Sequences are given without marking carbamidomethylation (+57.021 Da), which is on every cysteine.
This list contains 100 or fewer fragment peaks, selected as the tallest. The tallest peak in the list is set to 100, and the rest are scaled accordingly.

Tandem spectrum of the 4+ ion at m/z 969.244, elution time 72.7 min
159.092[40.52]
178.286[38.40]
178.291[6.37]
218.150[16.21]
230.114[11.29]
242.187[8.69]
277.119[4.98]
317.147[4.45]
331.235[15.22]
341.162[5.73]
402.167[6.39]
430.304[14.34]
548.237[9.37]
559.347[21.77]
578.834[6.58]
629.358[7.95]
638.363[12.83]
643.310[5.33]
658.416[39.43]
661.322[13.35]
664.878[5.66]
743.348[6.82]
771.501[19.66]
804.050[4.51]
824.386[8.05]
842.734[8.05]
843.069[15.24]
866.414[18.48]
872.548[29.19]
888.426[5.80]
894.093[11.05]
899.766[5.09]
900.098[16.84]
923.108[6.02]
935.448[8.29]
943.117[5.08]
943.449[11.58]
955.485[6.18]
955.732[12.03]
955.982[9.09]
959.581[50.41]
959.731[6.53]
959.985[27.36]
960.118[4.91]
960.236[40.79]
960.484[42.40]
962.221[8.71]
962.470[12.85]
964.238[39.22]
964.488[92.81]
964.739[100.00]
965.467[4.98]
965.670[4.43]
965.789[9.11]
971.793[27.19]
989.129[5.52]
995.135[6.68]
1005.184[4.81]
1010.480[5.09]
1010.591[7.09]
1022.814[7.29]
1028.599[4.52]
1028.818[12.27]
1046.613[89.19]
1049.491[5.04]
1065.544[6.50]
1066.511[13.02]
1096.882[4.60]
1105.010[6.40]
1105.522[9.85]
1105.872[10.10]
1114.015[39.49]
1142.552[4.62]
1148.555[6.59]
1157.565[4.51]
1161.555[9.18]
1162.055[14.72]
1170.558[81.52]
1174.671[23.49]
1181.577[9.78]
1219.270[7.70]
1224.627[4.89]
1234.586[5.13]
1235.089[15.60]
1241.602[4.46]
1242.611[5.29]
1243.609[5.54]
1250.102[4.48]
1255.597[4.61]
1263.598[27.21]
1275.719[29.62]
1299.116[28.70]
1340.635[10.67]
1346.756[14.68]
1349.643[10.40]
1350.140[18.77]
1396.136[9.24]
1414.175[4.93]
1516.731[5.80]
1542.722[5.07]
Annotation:
y2 218.150
y3 331.235
y4 430.304
y5 559.347
y6 658.416
y7 771.501
y8 872.548
y9 959.581
y10 1046.613
y11 1174.671
y12 1275.719
y12^2 638.363
y13 1346.756
b2 277.119
b23^3 943.449
b28^3 1105.872
y10-H2O 1028.599
y11-H2O^2 578.834
y12-H2O^2 629.358
y13-H2O^2 664.878
precursor-H2O^4 964.739
int(TQS) 317.147
int(PGW) 341.162
imm(W) 159.092
Proposed sequence: EFEQIYPKPGWVEHDPM[+15.9949]EIWATQSSTLVEVLAK
P(correct): 0.90
Modifications: oxidation on M17
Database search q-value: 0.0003
Source protein: Glycerol kinase (glpK, P0A6F4)
Organism: Escherichia coli
Observed mass: 3872.947 Da

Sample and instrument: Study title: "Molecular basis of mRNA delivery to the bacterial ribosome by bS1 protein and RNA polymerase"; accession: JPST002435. organism=Escherichia coli. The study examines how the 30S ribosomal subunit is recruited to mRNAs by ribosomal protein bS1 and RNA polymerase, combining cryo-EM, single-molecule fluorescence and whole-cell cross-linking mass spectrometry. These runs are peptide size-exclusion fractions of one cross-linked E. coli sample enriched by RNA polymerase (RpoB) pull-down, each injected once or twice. Recorded for this sample: fraction: peptide SEC fraction 5. Protease for the digest: trypsin. Spectra were acquired by HCD fragmentation; the instrument was Orbitrap Fusion Lumos.